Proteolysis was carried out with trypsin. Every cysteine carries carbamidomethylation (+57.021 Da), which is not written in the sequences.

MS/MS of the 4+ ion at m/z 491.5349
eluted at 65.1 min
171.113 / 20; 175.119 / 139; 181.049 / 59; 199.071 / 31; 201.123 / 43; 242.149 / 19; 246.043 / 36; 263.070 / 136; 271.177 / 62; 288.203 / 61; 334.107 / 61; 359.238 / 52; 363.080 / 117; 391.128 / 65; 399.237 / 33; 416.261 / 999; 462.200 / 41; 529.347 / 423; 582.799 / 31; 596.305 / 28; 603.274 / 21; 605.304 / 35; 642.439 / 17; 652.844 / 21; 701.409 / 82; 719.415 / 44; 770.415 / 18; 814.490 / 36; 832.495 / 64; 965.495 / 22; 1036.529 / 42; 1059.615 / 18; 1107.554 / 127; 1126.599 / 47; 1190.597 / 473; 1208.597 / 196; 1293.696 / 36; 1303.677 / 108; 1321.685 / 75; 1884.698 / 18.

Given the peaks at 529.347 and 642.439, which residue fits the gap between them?
Peak-to-peak difference 113.092; matches leucine or isoleucine (L/I), residue mass 113.084.

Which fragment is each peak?
175.119 is y1 | 288.203 is y2 | 359.238 is y3 | 416.261 is y4 | 529.347 is y5 | 642.439 is y6 | 263.070 is b2 | 334.107 is b3 | 391.128 is b4 | 603.274 is b6 | 965.495 is b9 | 1036.529 is b10 | 1107.554 is b11 | 1208.597 is b12 | 1321.685 is b13 | 271.177 is y2-NH3 | 399.237 is y4-NH3 | 199.071 is b2-CH4SO | 1190.597 is b12-H2O | 596.305 is b12-NH3(2+) | 1303.677 is b13-H2O | 652.844 is b13-NH3(2+) | 1293.696 is a13 | 171.113 is internal-IG | 242.149 is internal-IGA

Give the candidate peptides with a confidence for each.
1. DM[+15.9949]AGVLKPHAATLLIGAIR: 0.99

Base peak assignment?
m/z 416.261 is y4: the last 4 residues (GAIR), charge 1+.

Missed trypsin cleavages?
No missed cleavages.

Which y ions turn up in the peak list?
y1, y2, y3, y4, y5 and y6.